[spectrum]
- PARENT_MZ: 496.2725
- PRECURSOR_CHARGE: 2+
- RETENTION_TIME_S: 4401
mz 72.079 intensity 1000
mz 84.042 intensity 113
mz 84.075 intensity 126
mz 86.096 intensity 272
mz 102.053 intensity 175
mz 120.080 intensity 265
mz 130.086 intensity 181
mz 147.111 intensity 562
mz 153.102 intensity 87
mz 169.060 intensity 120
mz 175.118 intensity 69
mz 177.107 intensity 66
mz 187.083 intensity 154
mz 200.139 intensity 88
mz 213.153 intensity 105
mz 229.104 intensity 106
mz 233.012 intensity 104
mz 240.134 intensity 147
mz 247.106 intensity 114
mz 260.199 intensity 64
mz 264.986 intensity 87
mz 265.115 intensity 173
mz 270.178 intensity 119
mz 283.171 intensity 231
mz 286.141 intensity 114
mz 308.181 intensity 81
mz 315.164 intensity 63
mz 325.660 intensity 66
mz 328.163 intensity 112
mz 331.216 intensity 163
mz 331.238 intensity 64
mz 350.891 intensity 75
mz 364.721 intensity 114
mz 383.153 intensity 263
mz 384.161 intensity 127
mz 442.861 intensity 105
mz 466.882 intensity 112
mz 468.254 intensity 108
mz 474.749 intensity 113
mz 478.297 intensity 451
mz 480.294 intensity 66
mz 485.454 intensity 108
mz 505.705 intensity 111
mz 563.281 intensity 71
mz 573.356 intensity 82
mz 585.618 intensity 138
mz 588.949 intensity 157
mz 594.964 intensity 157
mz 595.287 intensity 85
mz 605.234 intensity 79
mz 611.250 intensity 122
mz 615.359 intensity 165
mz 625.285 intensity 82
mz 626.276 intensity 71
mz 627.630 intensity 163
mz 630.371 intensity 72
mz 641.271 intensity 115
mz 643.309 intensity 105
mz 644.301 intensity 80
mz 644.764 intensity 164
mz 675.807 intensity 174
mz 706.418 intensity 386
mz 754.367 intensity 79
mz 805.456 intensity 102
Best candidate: EGVDLFAIK
How sure: 90%
Could also be: none
Mods: none | Theoretical neutral mass: 990.5386 Da | Intensity explained: 42% | Backbone bonds with an ion: 5 of 8 | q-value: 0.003 | Protein: DUF4268 domain-containing protein (HFX_0897, I3R308) | Taxon: Haloferax mediterranei | Neutral mass: 990.530 Da
Ions assigned: 147.111 y1; 260.199 y2; 331.238 y3; 478.297 y4; 706.418 y6; 286.141 b3; 130.086 y1-NH3; 169.060 b2-H2O; 383.153 b4-H2O; 643.309 b6-H2O; 102.053 a1; 72.079 imm. V; 86.096 imm. L/I; 120.080 imm. F

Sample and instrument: In terms of species, the sample is from Haloferax mediterranei ATCC 33500. Sample conditions: strain: R-4 (ATCC 33500); material: membrane fraction (detergent micelles); genotype: wild type; treatment: anaerobic with 50 mM nitrate (denitrifying); time: 6 days anaerobic incubation; medium: 20% salt water with 0.5% yeast extract; extract: Triton X-100 solubilised membrane proteins; method: reversed-phase peptide LC, positive ESI QTOF, Auto MS/MS. enzyme=trypsin. The peptide ions were fragmented by CID.